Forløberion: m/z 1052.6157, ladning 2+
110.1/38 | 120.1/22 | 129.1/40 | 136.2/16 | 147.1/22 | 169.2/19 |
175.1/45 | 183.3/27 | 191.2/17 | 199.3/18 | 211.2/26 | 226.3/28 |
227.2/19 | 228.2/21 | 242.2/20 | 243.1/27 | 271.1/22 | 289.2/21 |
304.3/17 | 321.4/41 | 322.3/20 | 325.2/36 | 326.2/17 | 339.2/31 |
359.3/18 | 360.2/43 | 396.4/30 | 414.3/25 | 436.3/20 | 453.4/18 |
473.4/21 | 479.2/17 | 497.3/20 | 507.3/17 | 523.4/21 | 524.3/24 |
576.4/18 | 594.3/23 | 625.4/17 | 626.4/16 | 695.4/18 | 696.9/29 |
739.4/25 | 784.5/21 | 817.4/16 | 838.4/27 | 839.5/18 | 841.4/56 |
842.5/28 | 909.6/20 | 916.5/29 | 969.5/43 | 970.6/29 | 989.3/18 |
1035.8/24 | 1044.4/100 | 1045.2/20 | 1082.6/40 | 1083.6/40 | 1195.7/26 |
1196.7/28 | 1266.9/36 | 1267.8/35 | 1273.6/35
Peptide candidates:
- KPLNATNVALLQGPLTNALR	near certain
Mass error: +0.2 ppm; Intensity explained: 39%; Bonds covered: 15 of 19; Protein's organism: Salmonella phage
Identified fragments:
175.1,y1
226.3,b2
271.1,y2-NH3
339.2,b3
359.3,y3
436.3,b4-NH3
453.4,b4
473.4,y4
507.3,b5-NH3
524.3,b5
625.4,b6
739.4,b7
784.5,y7
838.4,b8
839.5,b8+i
841.4,y8
842.5,y8+i
909.6,b9
969.5,y9
970.6,y9+i
1082.6,y10
1195.7,y11
1266.9,y12
1267.8,y12+i

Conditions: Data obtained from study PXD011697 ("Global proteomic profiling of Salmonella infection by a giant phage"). Source organism: Salmonella phage SPN3US. Experimental condition: material: cells; medium: M9CA medium with glucose. Digestion: trypsin. The data come from Orbitrap Fusion Lumos. Fragment m/z values are accurate only to about 0.5.